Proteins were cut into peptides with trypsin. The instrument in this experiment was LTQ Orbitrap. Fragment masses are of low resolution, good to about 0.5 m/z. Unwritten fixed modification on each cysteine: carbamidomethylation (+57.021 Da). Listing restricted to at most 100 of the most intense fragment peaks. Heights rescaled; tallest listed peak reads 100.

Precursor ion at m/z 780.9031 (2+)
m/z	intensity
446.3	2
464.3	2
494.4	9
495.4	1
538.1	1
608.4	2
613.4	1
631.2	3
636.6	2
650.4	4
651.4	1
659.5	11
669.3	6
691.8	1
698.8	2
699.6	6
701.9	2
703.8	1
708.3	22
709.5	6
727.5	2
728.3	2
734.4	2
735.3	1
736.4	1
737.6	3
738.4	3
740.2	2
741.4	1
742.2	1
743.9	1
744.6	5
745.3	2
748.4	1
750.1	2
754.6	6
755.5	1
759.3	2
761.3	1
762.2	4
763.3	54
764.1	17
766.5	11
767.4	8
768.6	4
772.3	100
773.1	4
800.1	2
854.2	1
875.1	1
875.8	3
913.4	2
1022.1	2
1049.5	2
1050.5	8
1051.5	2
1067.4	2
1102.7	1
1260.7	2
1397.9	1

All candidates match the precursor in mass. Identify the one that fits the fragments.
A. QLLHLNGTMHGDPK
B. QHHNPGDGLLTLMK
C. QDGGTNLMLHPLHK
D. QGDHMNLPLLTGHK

C, that is, QDGGTNLMLHPLHK.

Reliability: 0.99
Matched peaks:
mz,ion
494.4,y4
495.4,y4 13C
659.5,y12^2+
669.3,b7-17
708.3,b13^2+ or y13-18^2+
744.6,y6
772.3,parent-18^2+
875.8,y7
1050.5,b10-17
1051.5,b10-17 13C
1067.4,b10